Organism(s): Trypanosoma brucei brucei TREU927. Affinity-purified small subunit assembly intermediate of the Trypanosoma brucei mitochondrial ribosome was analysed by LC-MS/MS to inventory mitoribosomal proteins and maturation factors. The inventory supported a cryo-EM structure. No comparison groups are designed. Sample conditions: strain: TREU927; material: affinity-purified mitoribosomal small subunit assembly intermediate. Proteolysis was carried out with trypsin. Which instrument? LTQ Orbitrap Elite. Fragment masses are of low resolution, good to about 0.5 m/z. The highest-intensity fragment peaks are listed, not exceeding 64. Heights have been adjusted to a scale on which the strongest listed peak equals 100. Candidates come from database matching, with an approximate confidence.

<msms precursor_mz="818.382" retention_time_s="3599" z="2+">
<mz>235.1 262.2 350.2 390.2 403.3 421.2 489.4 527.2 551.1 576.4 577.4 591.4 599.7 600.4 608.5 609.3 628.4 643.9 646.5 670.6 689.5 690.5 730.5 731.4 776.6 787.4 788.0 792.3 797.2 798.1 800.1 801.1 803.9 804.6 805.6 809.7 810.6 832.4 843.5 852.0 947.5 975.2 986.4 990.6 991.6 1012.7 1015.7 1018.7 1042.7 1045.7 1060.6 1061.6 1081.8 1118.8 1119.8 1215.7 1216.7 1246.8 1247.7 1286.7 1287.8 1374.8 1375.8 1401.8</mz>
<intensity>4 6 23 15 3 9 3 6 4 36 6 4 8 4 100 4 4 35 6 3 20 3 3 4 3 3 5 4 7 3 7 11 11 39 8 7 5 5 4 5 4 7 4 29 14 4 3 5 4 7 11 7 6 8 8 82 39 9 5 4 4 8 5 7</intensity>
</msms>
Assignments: y2 262.2, y3 390.2, y4 576.4, y5 689.5, y6 804.6, y7 990.6, y8 1118.8, y9 1215.7, y9++ 608.5, y10 1286.7, y10++ 643.9, y11 1401.8, b2 235.1, b3 350.2, b4 421.2, b6 646.5, b7 832.4, b8 947.5, b9 1060.6, b10 1246.8, b11 1374.8, b4-H2O 403.3, b6-H2O 628.4, b9-H2O 1042.7, y4 M+1 577.4, y5 M+1 690.5, y6 M+1 805.6, y7 M+1 991.6, b9 M+1 1061.6, y9 M+1 1216.7, b10 M+1 1247.7, b11 M+1 1375.8
What it could be:
  SFDAPQWDLWQSR | 99%
PTMs: none | Monoisotopic mass: 1634.7478 Da | Intensity explained: 77% | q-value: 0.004 | Taxon: Trypanosoma brucei | Observed mass: 1634.749 Da | Stretches of unproven order: S1-F2, S12-R13